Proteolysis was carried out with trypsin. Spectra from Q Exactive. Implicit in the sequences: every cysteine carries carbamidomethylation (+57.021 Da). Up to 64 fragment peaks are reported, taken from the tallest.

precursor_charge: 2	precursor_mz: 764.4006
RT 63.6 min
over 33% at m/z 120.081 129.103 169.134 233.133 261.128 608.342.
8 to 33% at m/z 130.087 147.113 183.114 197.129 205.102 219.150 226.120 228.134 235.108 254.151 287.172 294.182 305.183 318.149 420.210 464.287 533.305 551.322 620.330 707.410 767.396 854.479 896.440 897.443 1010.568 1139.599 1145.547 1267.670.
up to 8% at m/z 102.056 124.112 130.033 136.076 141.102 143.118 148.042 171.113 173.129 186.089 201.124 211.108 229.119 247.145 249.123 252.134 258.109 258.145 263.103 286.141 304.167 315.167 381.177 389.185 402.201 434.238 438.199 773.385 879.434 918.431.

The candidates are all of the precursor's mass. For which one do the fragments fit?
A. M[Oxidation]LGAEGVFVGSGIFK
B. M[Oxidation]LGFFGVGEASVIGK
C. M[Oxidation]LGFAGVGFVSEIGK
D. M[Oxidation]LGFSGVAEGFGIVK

M[Oxidation]LGAEGVFVGSGIFK, option A.

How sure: very high
Peak assignments: 120.081 = imm(F); 233.133 = a2; 261.128 = b2; 129.103 = y1-H2O; 608.342 = y6; 294.182 = y2; 318.149 = b3; 854.479 = y8; 147.113 = y1; 1010.568 = y10; 1267.670 = y13; 707.410 = y7; 197.129 = b2-CH4SO; 130.087 = y1-NH3; 254.151 = b3-CH4SO; 533.305 = y5-H2O; 464.287 = y4; 219.150 = VF-CO internal; 551.322 = y5; 247.145 = VF internal; 304.167 = GVF internal; 258.109 = GAE internal; 171.113 = LG internal; 286.141 = EGV internal; 102.056 = imm(E); 389.185 = b4; 315.167 = GSGI internal; 258.145 = SGI internal; 143.118 = LG-CO internal